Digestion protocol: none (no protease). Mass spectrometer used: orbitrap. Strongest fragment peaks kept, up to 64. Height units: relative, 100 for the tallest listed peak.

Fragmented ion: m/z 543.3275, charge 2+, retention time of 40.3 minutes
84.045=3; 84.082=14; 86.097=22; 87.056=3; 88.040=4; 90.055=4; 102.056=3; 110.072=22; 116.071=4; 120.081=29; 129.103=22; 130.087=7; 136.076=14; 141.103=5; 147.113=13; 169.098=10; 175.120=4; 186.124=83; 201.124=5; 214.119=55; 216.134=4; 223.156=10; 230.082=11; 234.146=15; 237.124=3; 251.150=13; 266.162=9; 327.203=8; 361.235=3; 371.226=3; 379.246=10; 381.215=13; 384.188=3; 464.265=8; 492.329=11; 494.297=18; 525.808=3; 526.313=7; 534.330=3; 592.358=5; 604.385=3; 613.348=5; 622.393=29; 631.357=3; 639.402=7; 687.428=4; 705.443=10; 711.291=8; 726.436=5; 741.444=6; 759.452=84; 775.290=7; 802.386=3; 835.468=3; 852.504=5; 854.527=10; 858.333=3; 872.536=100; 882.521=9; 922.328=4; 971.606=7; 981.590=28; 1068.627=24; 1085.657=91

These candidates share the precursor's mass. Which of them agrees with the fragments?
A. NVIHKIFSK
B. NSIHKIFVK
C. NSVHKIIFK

Candidate A. Count the b and y ions that match: 14 for A, 2 for B and 2 for C.

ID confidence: confident, 99%
Identified fragments:
84.08: Imm-K-NH3
86.10: Imm-L/I
87.06: a1
110.07: Imm-H
120.08: Imm-F
129.10: y1-H2O
130.09: y1-NH3
147.11: y1
186.12: a2
214.12: b2
216.13: y2-H2O
223.16: int. IH-CO
234.15: y2
251.15: int. IH
266.16: int. HK
327.20: b3
371.23: y6-H2O++
379.25: int. IHK
381.22: y3
464.27: b4
492.33: int. IHKI
494.30: y4
526.31: int. HKIF
592.36: b5
604.39: y5-H2O
622.39: y5
687.43: b6-H2O
705.44: b6
741.44: y6-H2O
759.45: y6
852.50: b7
854.53: y7-H2O
872.54: y7
971.61: y8